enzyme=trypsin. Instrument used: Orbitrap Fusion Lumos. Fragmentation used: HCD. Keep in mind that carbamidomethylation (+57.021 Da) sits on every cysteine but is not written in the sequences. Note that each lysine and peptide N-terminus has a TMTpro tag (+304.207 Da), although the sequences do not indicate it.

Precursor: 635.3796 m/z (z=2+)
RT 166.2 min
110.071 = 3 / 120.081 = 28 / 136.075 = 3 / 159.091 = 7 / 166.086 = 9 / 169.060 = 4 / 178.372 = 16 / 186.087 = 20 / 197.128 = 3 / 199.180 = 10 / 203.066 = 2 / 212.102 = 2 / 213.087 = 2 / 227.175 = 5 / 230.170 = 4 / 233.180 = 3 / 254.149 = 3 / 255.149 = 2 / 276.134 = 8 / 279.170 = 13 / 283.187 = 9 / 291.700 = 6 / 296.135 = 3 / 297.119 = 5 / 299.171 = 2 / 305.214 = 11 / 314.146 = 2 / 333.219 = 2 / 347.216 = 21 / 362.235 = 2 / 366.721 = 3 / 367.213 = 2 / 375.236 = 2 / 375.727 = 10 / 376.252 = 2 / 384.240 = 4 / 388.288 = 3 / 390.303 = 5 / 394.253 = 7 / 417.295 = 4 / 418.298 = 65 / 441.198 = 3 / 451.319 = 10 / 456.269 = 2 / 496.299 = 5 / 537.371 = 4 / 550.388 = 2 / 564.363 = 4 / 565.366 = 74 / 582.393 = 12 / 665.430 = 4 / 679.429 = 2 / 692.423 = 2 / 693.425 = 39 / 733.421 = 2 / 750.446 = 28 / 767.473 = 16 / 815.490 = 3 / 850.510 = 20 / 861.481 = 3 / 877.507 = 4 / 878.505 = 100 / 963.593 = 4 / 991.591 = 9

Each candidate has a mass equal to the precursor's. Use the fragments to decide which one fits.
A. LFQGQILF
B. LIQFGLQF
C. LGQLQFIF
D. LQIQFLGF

LFQGQILF, labeled A.

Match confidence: firm, 99%
Explained peaks:
| m/z | ion |
|---|---|
| 120.08 | Imm-F |
| 166.09 | y1 |
| 186.09 | internal QG |
| 199.18 | internal IL-28 |
| 227.18 | internal IL |
| 276.13 | internal FQ |
| 279.17 | y2 |
| 299.17 | internal GQI |
| 305.21 | cleaved tag |
| 314.15 | internal QGQ |
| 390.30 | a1 |
| 418.30 | b1 |
| 537.37 | a2 |
| 565.37 | b2 |
| 665.43 | a3 |
| 693.43 | b3 |
| 733.42 | b4-17 |
| 750.45 | b4 |
| 850.51 | a5 |
| 861.48 | b5-17 |
| 878.51 | b5 |
| 963.59 | a6 |
| 991.59 | b6 |